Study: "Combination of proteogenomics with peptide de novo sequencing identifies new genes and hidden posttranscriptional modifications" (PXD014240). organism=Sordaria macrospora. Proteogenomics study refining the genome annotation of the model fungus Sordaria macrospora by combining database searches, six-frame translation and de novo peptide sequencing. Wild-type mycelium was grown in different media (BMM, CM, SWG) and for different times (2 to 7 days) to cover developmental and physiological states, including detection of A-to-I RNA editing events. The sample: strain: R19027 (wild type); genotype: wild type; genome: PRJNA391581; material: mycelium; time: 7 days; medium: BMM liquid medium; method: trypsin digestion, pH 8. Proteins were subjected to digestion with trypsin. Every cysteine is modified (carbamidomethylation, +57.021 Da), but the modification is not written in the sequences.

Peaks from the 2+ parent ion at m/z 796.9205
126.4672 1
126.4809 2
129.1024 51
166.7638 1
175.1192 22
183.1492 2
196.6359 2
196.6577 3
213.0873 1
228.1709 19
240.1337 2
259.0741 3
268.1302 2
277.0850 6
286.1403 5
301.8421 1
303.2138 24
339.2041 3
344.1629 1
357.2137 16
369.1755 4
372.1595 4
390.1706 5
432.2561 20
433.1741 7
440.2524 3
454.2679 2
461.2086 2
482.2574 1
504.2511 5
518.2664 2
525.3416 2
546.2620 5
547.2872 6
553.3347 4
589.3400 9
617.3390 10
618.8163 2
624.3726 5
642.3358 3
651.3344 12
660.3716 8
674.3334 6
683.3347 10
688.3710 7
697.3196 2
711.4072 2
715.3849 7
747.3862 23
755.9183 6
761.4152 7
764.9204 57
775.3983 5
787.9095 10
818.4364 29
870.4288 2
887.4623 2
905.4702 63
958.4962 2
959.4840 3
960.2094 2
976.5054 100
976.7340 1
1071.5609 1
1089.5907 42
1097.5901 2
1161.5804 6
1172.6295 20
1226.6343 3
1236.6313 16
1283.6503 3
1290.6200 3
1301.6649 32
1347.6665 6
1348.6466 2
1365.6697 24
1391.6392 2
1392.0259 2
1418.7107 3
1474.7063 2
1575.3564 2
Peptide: VKEM(ox)IASGTLDEKR
Estimated confidence: 0.99
Chemical formula: C66H117N19O24S; Calculated mass: 1591.8240 Da; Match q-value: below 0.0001
Assignments:
- 175.12: y(1)
- 228.17: b(2)
- 259.07: int. EM(ox)-H2O
- 277.09: int. EM(ox)
- 303.21: y(2)
- 339.20: b(3)-H2O
- 357.21: b(3)
- 372.16: int. EM(ox)I-H2O
- 390.17: int. EM(ox)I
- 432.26: y(3)
- 440.25: b(4)-CH4SO
- 461.21: int. EM(ox)IA
- 504.25: b(4)
- 518.27: int. KEM(ox)I
- 547.29: y(4)
- 553.33: b(5)-CH4SO
- 589.34: a(5)
- 617.34: b(5)
- 618.82: y(11)^2
- 624.37: b(6)-CH4SO
- 651.33: y(12)-CH4SO^2
- 660.37: y(5)
- 674.33: y(12)-H2O^2
- 683.33: y(12)^2
- 688.37: b(6)
- 711.41: b(7)-CH4SO
- 715.38: y(13)-CH4SO^2
- 747.39: y(13)^2
- 761.42: y(6)
- 764.92: parent-CH4SO^2
- 775.40: b(7)
- 787.91: parent-H2O^2
- 818.44: y(7)
- 887.46: y(8)-H2O
- 905.47: y(8)
- 958.50: y(9)-H2O
- 959.48: y(9)-NH3
- 976.51: y(9)
- 1089.59: y(10)
- 1097.59: b(11)-CH4SO
- 1161.58: b(11)
- 1172.63: y(11)-CH4SO
- 1226.63: b(12)-CH4SO
- 1236.63: y(11)
- 1290.62: b(12)
- 1301.66: y(12)-CH4SO
- 1347.67: y(12)-H2O
- 1348.65: y(12)-NH3
- 1365.67: y(12)
- 1418.71: b(13)